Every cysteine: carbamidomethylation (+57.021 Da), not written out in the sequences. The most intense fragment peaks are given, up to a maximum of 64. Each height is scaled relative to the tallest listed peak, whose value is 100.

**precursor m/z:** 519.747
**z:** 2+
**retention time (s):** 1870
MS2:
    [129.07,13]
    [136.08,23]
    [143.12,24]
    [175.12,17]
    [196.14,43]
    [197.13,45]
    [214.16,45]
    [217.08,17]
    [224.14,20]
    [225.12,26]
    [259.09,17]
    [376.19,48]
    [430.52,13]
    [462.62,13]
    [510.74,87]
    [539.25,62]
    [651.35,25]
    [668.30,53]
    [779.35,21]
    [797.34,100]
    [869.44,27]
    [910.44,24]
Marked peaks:
- y1+, 175.12
- y3+, 376.19
- y4+, 539.25
- y5+, 668.30
- y6+, 797.34
- y7+, 910.44
- y6-H2O+, 779.35
- b2-H2O+, 224.14
- b2-NH3+, 225.12
- a2+, 214.16
- parent-H2O++, 510.74
- internal EE, 259.09
- imm Y, 136.08
Shortlist: {"QLEEYSNR": "99%"}
Mods: none
Elemental formula: C43H67N13O17
Backbone bonds with an ion: 6 of 7
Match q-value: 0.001
Protein match: Long-chain-fatty-acid--CoA ligase (BV898_07273, A0A1W0WTW5)
Residues: 136-143
Neutral mass: 1037.479 Da

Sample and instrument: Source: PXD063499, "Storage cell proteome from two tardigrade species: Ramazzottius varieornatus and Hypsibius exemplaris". Species in the dataset: Ramazzottius varieornatus and Hypsibius exemplaris. The sample: material: storage cells; treatment: starved 48 h. Enzyme: trypsin. MS instrument: Orbitrap Exploris 480 | fragmentation: HCD.